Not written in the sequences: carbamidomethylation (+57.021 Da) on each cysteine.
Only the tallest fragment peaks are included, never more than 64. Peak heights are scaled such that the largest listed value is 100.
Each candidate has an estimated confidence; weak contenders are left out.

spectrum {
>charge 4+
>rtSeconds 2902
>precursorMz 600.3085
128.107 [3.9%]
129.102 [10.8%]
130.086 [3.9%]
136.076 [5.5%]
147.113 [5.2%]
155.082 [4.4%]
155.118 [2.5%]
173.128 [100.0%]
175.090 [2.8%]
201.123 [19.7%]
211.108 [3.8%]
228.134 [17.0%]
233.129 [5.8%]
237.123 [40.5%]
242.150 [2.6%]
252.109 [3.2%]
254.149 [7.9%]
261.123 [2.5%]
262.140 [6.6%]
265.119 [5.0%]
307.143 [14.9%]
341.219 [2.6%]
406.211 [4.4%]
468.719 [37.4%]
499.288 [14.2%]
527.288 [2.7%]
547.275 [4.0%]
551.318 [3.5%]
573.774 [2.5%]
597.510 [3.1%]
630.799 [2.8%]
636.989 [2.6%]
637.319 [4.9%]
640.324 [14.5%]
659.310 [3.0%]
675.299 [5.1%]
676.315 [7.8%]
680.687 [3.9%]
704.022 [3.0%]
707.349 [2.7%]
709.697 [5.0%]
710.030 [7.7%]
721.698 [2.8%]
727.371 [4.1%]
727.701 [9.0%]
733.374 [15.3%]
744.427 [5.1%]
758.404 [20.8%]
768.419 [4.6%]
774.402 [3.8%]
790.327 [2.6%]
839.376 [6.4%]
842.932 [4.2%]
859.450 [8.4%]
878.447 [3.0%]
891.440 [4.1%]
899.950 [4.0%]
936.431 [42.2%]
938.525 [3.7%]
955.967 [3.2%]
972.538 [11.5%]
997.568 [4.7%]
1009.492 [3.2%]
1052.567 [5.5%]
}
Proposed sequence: TVASLQNHLNMHNGIKPHVCK - 99%
PTMs: only the fixed ones
Mass error: -4.5 ppm
Share of listed intensity explained: 42%
Backbone bonds with an ion: 13 of 20
Protein: Transcriptional repressor CTCFL-like (LOC113503682, A0A7E5WLA4)
Position in protein: 222-242
Assigned peaks: y1 = 147.113; y2 = 307.143; y3 = 406.211; y5 = 640.324; y6 = 768.419; y8 = 938.525; y9 = 1052.567; y13^2+ = 774.402; y14^2+ = 842.932; y15^2+ = 899.950; y17^3+ = 680.687; y18^3+ = 709.697; y19^3+ = 733.374; b2 = 201.123; y1-H2O = 129.102; y1-NH3 = 130.086; y15-NH3^2+ = 891.440; b3-H2O = 254.149; a2 = 173.128; y18^3+ isotope = 710.030

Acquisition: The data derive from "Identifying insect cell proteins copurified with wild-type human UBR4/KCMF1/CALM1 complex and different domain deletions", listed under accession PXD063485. Species of origin: Trichoplusia ni. The sample: strain: High Five cells; material: purified recombinant human UBR4/KCMF1/CALM1 complex with copurified insect proteins; extract: HisTrap affinity and size-exclusion purification. Enzyme used for proteolysis: trypsin. Peptides were fragmented with HCD and the spectra were recorded on Orbitrap Exploris 480.